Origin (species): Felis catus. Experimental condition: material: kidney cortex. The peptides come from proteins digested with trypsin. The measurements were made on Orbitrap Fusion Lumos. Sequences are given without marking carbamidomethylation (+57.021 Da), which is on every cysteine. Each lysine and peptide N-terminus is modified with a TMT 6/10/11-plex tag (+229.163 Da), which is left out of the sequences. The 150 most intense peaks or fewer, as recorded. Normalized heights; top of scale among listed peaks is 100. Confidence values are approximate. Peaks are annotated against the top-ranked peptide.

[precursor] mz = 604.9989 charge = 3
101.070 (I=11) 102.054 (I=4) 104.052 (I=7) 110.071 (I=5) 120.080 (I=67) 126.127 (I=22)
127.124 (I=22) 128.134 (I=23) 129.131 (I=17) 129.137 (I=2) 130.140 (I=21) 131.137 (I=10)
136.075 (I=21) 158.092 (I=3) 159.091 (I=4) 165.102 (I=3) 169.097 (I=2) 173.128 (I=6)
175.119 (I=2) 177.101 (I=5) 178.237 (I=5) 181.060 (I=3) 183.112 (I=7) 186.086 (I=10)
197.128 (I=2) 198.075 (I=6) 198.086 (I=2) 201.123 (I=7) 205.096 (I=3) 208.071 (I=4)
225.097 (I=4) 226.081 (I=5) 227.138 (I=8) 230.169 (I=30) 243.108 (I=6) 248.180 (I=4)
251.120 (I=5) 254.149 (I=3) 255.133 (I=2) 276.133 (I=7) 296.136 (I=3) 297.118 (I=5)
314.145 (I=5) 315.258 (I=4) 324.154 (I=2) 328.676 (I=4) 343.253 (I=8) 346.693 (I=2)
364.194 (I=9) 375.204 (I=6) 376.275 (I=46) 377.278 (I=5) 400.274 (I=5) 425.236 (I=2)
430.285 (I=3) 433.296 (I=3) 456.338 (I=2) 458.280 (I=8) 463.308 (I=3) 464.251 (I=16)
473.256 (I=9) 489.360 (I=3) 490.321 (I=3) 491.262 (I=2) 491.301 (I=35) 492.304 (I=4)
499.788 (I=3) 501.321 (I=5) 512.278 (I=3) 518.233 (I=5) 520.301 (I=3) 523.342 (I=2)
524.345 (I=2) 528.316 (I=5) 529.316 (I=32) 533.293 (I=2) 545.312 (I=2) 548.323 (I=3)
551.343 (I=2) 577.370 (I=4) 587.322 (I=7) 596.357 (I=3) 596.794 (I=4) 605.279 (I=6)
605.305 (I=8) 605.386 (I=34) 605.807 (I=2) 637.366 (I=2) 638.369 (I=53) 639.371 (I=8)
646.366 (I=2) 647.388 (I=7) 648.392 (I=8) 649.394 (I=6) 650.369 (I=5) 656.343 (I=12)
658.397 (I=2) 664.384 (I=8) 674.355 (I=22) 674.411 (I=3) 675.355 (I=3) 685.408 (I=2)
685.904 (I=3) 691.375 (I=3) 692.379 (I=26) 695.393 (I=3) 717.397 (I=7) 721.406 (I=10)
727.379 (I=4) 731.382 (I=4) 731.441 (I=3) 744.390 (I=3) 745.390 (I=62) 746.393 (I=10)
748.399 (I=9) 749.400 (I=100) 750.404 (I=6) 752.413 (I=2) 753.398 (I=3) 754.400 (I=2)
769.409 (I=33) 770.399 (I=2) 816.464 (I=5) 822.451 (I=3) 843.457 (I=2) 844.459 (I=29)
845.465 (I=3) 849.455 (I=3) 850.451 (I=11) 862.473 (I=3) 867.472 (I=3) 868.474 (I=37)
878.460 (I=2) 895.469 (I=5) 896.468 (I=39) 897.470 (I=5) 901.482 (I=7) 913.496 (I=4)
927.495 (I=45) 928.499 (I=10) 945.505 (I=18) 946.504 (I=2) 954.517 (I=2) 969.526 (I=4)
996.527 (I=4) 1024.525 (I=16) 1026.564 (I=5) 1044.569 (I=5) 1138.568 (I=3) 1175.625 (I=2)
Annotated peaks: y1 at 376.275 | y2 at 491.301 | y3 at 638.369 | y4 at 769.409 | y5 at 868.474 | y6 at 969.526 | b1 at 343.253 | b2 at 458.280 | b3 at 587.322 | b4 at 674.355 | b5 at 745.390 | b6 at 844.459 | b7 at 945.505 | b8 at 1044.569 | b9 at 1175.625 | b4-H2O at 656.343 | b5-H2O at 727.379 | b7-H2O at 927.495 | b8-H2O at 1026.564 | a1 at 315.258 | a2 at 430.285 | a5 at 717.397 | a6 at 816.464 | VT-CO internal at 173.128 | VT-H2O internal at 183.112 | VT internal at 201.123 | immonium E at 102.054 | immonium M at 104.052 | immonium F at 120.080 | tag ion at 230.169 | tag reporter at 126.127 | tag reporter at 127.124 | tag reporter at 128.134 | tag reporter at 129.131 | tag reporter at 129.137 | tag reporter at 130.140 | tag reporter at 131.137 | y1 isotope at 377.278 | y2 isotope at 492.304 | y3 isotope at 639.371 | b4 isotope at 675.355 | b5 isotope at 746.393 | b6 isotope at 845.465 | b7-H2O isotope at 928.499 | b7 isotope at 946.504
Best candidate: LDESAVTVMFDK
Match probability: 99%
Also possible: none found
Modified residues: only the fixed ones | Formula: C75[13C]8H135N15[15N]2O25S | Error: +0.2 ppm | Intensity explained: 52% | Bond coverage: 11 of 11 | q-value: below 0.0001 | Species: Felis catus | Observed mass: 1811.975 Da